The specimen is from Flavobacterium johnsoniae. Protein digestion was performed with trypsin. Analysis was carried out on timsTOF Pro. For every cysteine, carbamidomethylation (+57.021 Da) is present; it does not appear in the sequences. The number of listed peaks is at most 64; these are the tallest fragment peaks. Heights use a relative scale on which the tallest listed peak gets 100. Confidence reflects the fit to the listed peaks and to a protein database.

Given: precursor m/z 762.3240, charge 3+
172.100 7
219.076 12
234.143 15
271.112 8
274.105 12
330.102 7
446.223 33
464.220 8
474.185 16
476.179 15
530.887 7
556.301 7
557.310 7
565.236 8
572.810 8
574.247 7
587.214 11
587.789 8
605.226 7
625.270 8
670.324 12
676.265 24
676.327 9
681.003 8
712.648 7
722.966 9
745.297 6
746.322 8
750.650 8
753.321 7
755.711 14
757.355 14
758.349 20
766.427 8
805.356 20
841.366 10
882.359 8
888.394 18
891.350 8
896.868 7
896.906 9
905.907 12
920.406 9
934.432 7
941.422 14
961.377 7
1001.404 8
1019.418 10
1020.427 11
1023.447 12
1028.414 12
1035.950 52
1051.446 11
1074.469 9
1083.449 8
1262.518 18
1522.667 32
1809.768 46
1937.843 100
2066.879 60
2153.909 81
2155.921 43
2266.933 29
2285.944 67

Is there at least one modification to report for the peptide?
The answer is no.

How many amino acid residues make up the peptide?
Length: 21 residues.

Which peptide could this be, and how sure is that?
#1 MSEGAEASFIDQMMSSHPDSK (very high, 99%)

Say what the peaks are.
b2 (219.076), y2 (234.143), internal SEG (274.105), y4 (446.223), b5 (476.179), y10-H2O²⁺ (565.236), y10²⁺ (574.247), b6-H2O (587.214), b6 (605.226), y6 (670.324), b7 (676.265), y13-NH3²⁺ (753.321), y7 (757.355), y14²⁺ (805.356), y8 (888.394), y16-NH3²⁺ (896.868), y9-H2O (1001.404), y9 (1019.418), y9 13C (1020.427), b10 (1023.447), y11 (1262.518), y13 (1522.667), y16 (1809.768), y18 (1937.843), y19 (2066.879), y20 (2153.909)

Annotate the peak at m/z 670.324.
Assignment for m/z 670.324: y6, i.e. the last 6 residues (SHPDSK), charge 1+.